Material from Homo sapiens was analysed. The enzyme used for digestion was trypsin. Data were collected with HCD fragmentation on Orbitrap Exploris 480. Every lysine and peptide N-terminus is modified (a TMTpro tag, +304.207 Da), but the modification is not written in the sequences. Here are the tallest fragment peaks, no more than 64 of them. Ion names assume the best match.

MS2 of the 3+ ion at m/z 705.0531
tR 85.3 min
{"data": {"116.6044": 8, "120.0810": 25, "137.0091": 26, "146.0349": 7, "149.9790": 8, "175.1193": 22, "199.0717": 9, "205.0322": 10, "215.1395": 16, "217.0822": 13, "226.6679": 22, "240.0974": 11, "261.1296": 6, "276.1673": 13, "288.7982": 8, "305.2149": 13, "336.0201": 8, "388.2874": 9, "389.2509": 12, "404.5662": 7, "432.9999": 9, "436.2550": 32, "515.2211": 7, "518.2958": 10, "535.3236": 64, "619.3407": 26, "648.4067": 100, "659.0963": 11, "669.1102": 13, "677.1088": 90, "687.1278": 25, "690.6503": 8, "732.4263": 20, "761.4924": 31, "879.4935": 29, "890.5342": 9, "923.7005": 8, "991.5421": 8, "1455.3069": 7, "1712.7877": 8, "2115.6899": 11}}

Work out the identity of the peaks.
[(175.1193, "y1"), (276.1673, "y2"), (389.2509, "y3"), (518.2958, "y4"), (619.3407, "y5"), (732.4263, "y6"), (879.4935, "y7"), (436.2550, "b1"), (535.3236, "b2"), (648.4067, "b3"), (761.4924, "b4"), (890.5342, "b5"), (199.0717, "internal ES-H2O"), (215.1395, "internal LT"), (217.0822, "internal ES"), (120.0810, "F immonium"), (305.2149, "cleaved tag")]

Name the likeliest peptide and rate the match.
MVLLESEQFLTELTR - firm